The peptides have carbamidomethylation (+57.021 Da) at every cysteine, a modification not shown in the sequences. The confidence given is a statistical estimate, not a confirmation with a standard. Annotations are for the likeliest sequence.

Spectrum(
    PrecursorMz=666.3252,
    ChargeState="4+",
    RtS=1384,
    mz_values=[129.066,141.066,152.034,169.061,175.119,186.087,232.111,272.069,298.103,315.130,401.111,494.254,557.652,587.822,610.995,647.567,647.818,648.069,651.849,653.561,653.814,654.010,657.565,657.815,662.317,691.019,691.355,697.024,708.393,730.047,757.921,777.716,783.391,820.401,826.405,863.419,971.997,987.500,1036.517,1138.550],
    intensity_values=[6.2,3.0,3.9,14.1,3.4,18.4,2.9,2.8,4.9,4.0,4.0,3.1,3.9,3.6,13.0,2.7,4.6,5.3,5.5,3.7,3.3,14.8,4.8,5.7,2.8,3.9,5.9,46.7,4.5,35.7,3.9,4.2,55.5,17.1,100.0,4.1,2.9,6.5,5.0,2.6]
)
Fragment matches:
169.061 → b2-NH3
175.119 → y1
186.087 → b2
298.103 → b3-NH3
315.130 → b3
494.254 → y8-NH3++
557.652 → y14+++
587.822 → y10++
610.995 → y15+++
651.849 → y11++
654.010 → y16+++
697.024 → y17+++
708.393 → y12++
730.047 → y18+++
757.921 → y13++
783.391 → y19+++
826.405 → y20+++
971.997 → y16-NH3++
987.500 → y8-NH3
1036.517 → y17-NH3++
Rank 1: GQECVEECRVLQGLPREYVNAR (high)
Mods: only the fixed ones
Molecular formula: C110H180N36O37S2
Calculated mass: 2661.2752 Da
Precursor error: -1.3 ppm
Matched intensity: 79%
Bond coverage: 12 of 21
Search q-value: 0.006
Source protein: Receptor tyrosine-protein kinase erbB-2 (ERBB2, P04626)
Residues: 537-558
Observed mass: 2661.272 Da

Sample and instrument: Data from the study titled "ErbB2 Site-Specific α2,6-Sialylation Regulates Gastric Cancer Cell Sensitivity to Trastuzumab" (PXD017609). organism=Homo sapiens. Sample conditions: material: ErbB2 immunoprecipitate, gel band. Proteolysis: trypsin. Peptides were fragmented with HCD and the spectra were recorded on Orbitrap Fusion.